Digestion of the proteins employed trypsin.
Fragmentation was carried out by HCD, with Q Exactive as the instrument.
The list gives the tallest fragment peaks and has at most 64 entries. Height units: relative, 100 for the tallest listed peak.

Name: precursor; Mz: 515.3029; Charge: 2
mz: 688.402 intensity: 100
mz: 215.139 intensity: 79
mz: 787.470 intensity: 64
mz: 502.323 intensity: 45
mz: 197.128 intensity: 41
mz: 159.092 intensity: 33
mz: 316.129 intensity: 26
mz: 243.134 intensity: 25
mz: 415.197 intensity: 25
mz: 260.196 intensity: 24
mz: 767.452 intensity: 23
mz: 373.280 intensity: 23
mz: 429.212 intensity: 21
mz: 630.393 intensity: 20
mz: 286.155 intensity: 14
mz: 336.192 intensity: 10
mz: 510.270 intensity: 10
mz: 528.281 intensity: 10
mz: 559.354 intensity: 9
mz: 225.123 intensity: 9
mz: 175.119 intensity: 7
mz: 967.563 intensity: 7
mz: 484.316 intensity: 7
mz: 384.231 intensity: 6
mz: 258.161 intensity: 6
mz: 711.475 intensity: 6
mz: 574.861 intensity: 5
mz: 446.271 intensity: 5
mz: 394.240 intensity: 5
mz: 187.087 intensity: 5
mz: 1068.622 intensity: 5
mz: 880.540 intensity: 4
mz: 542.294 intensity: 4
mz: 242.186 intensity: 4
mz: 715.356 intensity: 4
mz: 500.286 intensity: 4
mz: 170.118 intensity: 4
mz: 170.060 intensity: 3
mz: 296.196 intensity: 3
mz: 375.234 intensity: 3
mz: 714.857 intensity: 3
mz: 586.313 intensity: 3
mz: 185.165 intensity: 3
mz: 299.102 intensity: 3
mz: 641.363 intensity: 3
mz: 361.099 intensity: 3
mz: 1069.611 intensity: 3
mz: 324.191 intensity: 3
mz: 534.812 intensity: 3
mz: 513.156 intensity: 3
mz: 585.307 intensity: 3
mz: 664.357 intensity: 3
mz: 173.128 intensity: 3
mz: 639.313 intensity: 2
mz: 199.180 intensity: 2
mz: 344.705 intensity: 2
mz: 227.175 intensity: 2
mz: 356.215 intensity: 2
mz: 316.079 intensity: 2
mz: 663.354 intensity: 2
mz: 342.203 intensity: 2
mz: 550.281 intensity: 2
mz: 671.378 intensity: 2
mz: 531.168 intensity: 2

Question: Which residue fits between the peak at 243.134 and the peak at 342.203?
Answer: Observed difference: 99.069. Matching residue: valine (V). Residue mass: 99.068.

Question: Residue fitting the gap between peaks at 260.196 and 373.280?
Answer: Gap 113.084: leucine or isoleucine (L/I), residue mass 113.084.

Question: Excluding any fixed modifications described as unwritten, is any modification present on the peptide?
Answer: No, none.

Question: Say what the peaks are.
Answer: 260.196 y2, 373.280 y3, 502.323 y4, 688.402 y5, 344.705 y5^2+, 787.470 y6, 394.240 y6^2+, 243.134 b2, 342.203 b3, 528.281 b4, 242.186 y2-H2O, 484.316 y4-H2O, 671.378 y5-NH3, 336.192 y5-NH3^2+, 225.123 b2-H2O, 324.191 b3-H2O, 510.270 b4-H2O, 639.313 b5-H2O, 215.139 a2, 500.286 a4, 199.180 internal-IL-CO, 227.175 internal-IL, 258.161 internal-VW-CO, 286.155 internal-VW, 316.129 internal-WE, 356.215 internal-EIL, 415.197 internal-VWE, 429.212 internal-WEI, 542.294 internal-WEIL, 159.092 imm(W)

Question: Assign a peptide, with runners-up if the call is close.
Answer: EIVWEILK
Confidence in the match: 0.99
Other contenders: none

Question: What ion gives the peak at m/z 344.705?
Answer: The peak at m/z 344.705 comes from y5^2+, that is, the last 5 residues (WEILK), charge 2+.

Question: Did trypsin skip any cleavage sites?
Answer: It has none.

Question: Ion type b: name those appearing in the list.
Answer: b2, b3 and b4.

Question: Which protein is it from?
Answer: Gamma-glutamyl phosphate reductase (proA, O67166), residues 184 to 191.